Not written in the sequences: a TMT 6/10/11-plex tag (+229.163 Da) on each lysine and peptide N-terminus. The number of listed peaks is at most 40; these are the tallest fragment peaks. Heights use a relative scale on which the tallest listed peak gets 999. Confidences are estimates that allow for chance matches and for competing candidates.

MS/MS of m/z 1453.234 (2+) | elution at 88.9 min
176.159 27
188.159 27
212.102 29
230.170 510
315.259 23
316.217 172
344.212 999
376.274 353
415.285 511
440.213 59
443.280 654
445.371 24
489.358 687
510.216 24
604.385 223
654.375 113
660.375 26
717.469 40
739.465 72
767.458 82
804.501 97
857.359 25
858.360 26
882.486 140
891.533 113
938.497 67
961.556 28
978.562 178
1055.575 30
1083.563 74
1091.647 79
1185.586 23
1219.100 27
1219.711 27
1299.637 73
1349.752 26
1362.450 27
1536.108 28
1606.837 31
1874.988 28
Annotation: 212.102 (int(PN)), 230.170 (whole tag), 316.217 (a1), 344.212 (b1), 376.274 (y1), 415.285 (a2), 440.213 (int(PNLD)), 443.280 (b2), 489.358 (y2), 604.385 (y3), 654.375 (b4), 717.469 (y4), 739.465 (a5), 767.458 (b5), 804.501 (y5), 882.486 (b6), 891.533 (y6), 978.562 (y7), 1083.563 (b8), 1091.647 (y8), 1219.711 (y9), 1299.637 (b10), 1606.837 (y12)
Top candidate: NVPNLDSNTDEEEQLSSSIDLK (very high, 99%)
Modifications: only the fixed ones
Elemental formula: C116[13C]8H203N29[15N]2O48
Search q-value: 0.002
Taxon: Drosophila melanogaster
Measured neutral mass: 2904.453 Da

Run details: Organism of origin: Drosophila melanogaster. Sample details: run type: fraction series; strain: w1118; material: thorax (skeletal muscle), male; mixed conditions: age 1 week and 8 weeks; fraction: 3. The digesting enzyme was trypsin. Instrument: Orbitrap Fusion; fragmentation: HCD.